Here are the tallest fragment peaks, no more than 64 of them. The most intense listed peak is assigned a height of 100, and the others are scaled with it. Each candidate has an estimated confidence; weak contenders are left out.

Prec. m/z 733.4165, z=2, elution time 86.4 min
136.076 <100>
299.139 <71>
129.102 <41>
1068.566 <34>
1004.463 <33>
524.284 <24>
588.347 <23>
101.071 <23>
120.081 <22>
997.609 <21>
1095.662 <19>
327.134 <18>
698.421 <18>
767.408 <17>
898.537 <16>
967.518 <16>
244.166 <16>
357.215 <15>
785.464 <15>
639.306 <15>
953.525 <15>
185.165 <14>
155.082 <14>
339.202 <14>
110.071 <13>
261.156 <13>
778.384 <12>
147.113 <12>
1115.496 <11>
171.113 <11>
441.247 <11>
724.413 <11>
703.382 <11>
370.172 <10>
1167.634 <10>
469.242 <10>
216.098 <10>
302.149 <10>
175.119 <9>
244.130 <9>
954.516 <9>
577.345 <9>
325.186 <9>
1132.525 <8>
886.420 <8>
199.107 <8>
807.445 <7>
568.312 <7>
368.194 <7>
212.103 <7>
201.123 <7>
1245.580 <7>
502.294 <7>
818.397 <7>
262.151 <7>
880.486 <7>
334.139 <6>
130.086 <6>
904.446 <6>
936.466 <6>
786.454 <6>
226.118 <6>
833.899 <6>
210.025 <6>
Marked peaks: y1 +K = 147.113, y2 +N = 261.156, y4 +QL = 502.294, y6 +PV = 698.421, y7 +S = 785.464, y8 +L = 898.537, y9 +V = 997.609, y11^2+ +GV = 577.345, b2 +TP = 199.107, b4 +NG = 370.172, b5 +V = 469.242, b6 +V = 568.312, y1-H2O = 129.102, y1-NH3 = 130.086, y2-NH3 = 244.130, y3-NH3 = 357.215, a2 = 171.113, a5 = 441.247, prec-H2O^2+ = 724.413, int. PVQ = 325.186, int. PNGV = 368.194, immonium Q = 101.071
Proposed peptide: TPNGVVLSPVQLNK (90%)
PTMs: none | Formula: C65H112N18O20 | Monoisotopic mass: 1464.8300 Da | Measured neutral mass: 1464.818 Da

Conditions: The sample comes from Dreissena rostriformis bugensis. Conditions of this sample: material: digestive gland. The digesting enzyme was trypsin. What were the spectra measured on? Q Exactive HF-X.